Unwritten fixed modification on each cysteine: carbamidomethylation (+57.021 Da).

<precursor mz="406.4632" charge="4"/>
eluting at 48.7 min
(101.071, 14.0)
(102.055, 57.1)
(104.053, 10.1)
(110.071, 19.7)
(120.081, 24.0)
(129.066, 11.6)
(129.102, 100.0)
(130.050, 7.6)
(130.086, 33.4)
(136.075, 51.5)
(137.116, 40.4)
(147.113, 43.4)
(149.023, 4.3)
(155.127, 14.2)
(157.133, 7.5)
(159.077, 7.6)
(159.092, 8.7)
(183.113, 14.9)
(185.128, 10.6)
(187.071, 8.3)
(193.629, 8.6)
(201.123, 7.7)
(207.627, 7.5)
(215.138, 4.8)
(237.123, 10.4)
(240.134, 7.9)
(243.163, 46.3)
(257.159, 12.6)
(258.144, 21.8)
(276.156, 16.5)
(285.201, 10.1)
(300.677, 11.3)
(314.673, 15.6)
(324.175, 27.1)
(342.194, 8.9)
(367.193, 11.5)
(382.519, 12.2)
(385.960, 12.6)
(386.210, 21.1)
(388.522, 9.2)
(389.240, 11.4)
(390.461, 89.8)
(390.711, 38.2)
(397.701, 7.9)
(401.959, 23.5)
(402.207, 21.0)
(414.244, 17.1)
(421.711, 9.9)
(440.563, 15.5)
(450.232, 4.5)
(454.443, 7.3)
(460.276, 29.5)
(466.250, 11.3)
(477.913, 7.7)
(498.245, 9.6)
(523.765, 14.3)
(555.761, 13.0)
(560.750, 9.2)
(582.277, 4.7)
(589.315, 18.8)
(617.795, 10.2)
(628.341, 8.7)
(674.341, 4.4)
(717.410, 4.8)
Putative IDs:
1. RKEVDM[Oxidation]MKEALEK	possible
2. RKEVDMM[Oxidation]KEALEK	possible
Taxon: Homo sapiens
Observed mass: 1621.824 Da
Peak assignments, assuming the first:
129.102,y1-H2O
390.461,p-CH4SO++++
102.055,imm(E)
147.113,y1
390.711,p-CH4SO++++ isotope
130.086,y1-NH3
460.276,y4
401.959,p-H2O++++
258.144,y2-H2O
402.207,p-NH3++++
589.315,y5
414.244,b3
276.156,y2
314.673,b5++
523.765,y9-CH4SO++
555.761,y9++
257.159,b4++
389.240,y3
466.250,y8-CH4SO++
617.795,b10++
104.053,imm(M)
285.201,b2
498.245,y8++
388.522,b9+++
628.341,b5
207.627,b3++
717.410,y6
582.277,b9++
674.341,b11++

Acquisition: The sample was obtained from Homo sapiens. Sample details: material: prostate tissue (FFPE radical prostatectomy); extract: whole cell protein extract, SAX fractionated; method: Super-SILAC spike-in reference, Q Exactive. Proteins were cut into peptides with trypsin. Fragmentation type: HCD.